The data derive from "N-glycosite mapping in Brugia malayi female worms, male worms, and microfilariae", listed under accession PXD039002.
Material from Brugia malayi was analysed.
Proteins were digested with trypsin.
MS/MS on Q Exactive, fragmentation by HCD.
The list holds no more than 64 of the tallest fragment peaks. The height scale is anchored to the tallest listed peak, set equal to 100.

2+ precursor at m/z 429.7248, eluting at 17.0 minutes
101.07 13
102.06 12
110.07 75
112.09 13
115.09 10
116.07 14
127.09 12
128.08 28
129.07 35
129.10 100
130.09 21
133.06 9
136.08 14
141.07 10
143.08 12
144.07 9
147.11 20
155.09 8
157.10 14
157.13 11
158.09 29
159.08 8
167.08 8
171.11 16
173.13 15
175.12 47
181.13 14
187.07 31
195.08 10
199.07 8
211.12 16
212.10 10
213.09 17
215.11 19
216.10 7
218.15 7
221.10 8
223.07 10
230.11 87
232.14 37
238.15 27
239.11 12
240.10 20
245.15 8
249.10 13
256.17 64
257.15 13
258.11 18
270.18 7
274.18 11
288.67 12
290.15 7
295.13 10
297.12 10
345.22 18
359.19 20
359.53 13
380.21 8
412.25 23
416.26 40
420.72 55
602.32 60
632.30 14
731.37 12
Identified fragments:
m/z 175.12: y1
m/z 232.14: y2
m/z 345.22: y3
m/z 416.26: y4
m/z 602.32: y6
m/z 158.09: y1-NH3
m/z 215.11: y2-NH3
m/z 239.11: b2-H2O
m/z 240.10: b2-NH3
m/z 297.12: b3-NH3
m/z 101.07: a1
m/z 420.72: precursor-H2O++
m/z 258.11: GEA internal
m/z 102.06: imm(E)
m/z 112.09: imm(R-NH3)
Suggested sequence: QQGEAIGR
Confidence: 99%
Modifications: none
Calculated mass: 857.4355 Da
Cleavages seen: 5 of 7
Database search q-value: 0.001
Residues the ladder does not order: G3-E4